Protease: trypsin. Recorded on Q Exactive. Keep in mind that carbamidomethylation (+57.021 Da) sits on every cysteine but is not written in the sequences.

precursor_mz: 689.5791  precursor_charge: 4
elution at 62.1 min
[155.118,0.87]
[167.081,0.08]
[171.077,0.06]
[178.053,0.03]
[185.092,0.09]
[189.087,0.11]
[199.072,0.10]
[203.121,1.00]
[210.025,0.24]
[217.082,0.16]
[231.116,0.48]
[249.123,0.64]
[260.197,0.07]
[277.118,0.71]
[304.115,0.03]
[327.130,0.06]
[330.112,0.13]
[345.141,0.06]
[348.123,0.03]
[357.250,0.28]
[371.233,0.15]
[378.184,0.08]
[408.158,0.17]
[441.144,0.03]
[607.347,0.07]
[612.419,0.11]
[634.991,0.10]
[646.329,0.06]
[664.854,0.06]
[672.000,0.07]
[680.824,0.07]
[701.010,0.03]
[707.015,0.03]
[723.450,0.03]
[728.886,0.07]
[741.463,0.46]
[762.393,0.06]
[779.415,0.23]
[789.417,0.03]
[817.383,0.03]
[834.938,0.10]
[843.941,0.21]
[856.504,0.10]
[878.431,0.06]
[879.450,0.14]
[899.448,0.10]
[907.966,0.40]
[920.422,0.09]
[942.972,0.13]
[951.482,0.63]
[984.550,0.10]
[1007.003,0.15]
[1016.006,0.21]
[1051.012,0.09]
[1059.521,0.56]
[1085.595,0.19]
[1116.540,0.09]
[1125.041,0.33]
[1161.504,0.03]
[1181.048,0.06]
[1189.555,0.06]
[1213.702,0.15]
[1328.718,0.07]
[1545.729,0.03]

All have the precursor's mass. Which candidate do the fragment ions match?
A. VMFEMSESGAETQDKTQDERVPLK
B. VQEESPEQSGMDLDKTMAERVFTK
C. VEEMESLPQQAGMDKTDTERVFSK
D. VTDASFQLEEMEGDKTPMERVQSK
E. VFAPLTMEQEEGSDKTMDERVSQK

Option A, VMFEMSESGAETQDKTQDERVPLK. Matching the b and y ions to the spectrum gives 23 for A, 1 for B, 0 for C, 0 for D and 0 for E.

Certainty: almost certain, 99%
Interpreted peaks:
189.087  internal SE-CO
199.072  internal SE-H2O
203.121  a2
217.082  internal SE
231.116  b2
249.123  internal FE-CO
260.197  y2
277.118  internal FE
304.115  internal SES
327.130  internal TQD-H2O
330.112  internal EMS-H2O
345.141  internal TQD
348.123  internal EMS
357.250  y3
371.233  y6 2+
378.184  b3
408.158  internal MFE
607.347  y10 2+
612.419  y5
664.854  y11 2+
723.450  y6-H2O
728.886  y12 2+
741.463  y6
779.415  y13 2+
834.938  y14-H2O 2+
843.941  y14 2+
879.450  y15 2+
899.448  y16-NH3 2+
907.966  y16 2+
942.972  y17-NH3 2+
951.482  y17 2+
984.550  y8
1007.003  y18-H2O 2+
1016.006  y18 2+
1051.012  y19-NH3 2+
1059.521  y19 2+
1085.595  y9
1116.540  y20-NH3 2+
1125.041  y20 2+
1181.048  y21-NH3 2+
1189.555  y21 2+
1213.702  y10
1328.718  y11